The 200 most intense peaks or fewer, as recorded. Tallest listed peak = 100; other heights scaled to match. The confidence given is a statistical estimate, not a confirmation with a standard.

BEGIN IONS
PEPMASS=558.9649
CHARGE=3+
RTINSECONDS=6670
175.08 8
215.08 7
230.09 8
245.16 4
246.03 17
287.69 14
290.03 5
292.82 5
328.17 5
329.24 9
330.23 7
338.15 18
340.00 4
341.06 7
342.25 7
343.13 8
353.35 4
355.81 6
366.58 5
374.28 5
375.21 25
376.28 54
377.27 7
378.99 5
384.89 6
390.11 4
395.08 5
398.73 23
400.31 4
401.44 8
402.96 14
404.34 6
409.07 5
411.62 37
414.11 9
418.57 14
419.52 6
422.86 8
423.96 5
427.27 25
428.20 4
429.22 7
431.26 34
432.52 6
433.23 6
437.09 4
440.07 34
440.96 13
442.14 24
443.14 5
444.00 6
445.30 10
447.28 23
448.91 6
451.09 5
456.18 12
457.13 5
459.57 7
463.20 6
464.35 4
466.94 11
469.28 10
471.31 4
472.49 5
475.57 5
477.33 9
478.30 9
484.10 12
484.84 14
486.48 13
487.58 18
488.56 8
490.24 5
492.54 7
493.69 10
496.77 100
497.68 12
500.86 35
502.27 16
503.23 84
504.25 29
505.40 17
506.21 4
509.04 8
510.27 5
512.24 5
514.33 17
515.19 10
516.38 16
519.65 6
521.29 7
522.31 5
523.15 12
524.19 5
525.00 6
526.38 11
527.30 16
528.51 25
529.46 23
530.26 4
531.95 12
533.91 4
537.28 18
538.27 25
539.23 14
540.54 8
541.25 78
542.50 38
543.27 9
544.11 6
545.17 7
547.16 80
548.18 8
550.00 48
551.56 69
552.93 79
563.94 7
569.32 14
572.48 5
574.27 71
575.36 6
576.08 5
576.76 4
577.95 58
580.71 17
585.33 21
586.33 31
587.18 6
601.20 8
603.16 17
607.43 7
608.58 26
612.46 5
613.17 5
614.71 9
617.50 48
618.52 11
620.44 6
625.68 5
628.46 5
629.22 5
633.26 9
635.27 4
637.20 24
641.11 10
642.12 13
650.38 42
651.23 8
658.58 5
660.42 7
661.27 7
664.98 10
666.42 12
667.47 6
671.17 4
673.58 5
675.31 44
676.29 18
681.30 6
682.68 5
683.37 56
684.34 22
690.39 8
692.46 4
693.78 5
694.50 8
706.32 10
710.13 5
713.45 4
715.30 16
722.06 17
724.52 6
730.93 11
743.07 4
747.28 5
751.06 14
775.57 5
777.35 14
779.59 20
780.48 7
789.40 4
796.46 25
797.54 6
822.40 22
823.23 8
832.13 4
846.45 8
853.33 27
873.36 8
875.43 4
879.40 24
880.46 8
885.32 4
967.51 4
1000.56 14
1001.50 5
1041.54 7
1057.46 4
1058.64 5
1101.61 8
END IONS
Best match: VDNLLQLGFTAQEAR
Confidence: almost certain
Modified residues: none
Molecular formula: C73H119N21O24
Theoretical neutral mass: 1673.8737 Da
Error: -0.5 ppm
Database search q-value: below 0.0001
Organism: Homo sapiens
Measured neutral mass: 1673.873 Da
Labelled peaks:
175.08	y1
215.08	b2
246.03	y2
375.21	y3
398.73	b7²⁺
411.62	y7²⁺
427.27	b8²⁺
440.07	y8²⁺
442.14	b4
443.14	b4 iso1
496.77	y9²⁺
500.86	b9²⁺
503.23	y4
504.25	y4 iso1
527.30	a5
537.28	b5-H2O
538.27	b5-NH3
542.50	b10-H2O²⁺
551.56	b10²⁺
552.93	precursor-H2O³⁺
574.27	y5
575.36	y5 iso1
577.95	b11-H2O²⁺
617.50	y11²⁺
675.31	y6
676.29	y6 iso1
683.37	b6
684.34	b6 iso1
715.30	b13²⁺
730.93	y13²⁺
751.06	b14²⁺
796.46	b7
797.54	b7 iso1
822.40	y7
823.23	y7 iso1
879.40	y8
880.46	y8 iso1
1000.56	b9
1001.50	b9 iso1
1101.61	b10

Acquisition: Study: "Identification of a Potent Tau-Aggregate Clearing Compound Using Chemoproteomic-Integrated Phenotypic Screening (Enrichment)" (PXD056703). Sample: Homo sapiens. Recorded for this sample: strain: SH-SY5Y; material: cell lysate; extract: streptavidin enrichment of probe-labelled proteins. The protease used was trypsin. The peptide ions were fragmented by CID; the mass spectrometer was Orbitrap Fusion Lumos. Fragment m/z values are accurate only to about 0.5.